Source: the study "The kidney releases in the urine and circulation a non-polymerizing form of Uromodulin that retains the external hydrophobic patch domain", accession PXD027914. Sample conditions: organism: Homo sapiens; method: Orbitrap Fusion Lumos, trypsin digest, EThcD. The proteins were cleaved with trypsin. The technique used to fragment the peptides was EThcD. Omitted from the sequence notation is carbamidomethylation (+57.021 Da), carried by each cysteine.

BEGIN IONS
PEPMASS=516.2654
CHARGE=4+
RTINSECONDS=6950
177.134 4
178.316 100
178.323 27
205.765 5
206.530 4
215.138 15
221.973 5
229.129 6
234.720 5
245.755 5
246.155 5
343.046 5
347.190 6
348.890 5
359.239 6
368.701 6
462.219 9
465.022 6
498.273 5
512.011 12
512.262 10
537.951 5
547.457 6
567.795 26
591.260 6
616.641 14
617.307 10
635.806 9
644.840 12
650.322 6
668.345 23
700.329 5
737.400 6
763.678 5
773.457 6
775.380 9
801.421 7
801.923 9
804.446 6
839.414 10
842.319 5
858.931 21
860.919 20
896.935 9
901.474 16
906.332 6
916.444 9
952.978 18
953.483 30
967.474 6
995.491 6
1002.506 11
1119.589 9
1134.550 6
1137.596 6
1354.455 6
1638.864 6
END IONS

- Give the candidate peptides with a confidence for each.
  LTDDELAAVMGHEIAHALR
Match confidence: very likely
Also possible: LTDDEIAAVMGHEIAHALR (long shot)
Leucine and isoleucine cannot be told apart here.

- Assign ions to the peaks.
  953.483 [c18^2+ M+1] | 567.795 [y10^2+] | 858.931 [z16^2+] | 860.919 [c16^2+] | 952.978 [c18^2+] | 215.138 [b2] | 616.641 [y17^3+] | 512.011 [prec-NH3^4+] | 644.840 [z12^2+] | 512.262 [prec-NH3^4+ M+1] | 916.444 [z17^2+] | 462.219 [c4] | 635.806 [c12^2+] | 775.380 [c7] | 801.923 [z15^2+ M+1] | 801.421 [z15^2+] | 650.322 [y18^3+] | 591.260 [c5] | 347.190 [c3] | 359.239 [y3] | 700.329 [c13^2+]

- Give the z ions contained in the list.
  z12, z15, z16 and z17.

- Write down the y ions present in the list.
  y3, y10, y17 and y18.

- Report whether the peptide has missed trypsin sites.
  There are none.

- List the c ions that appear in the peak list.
  c3, c4, c5, c7, c12, c13, c16 and c18.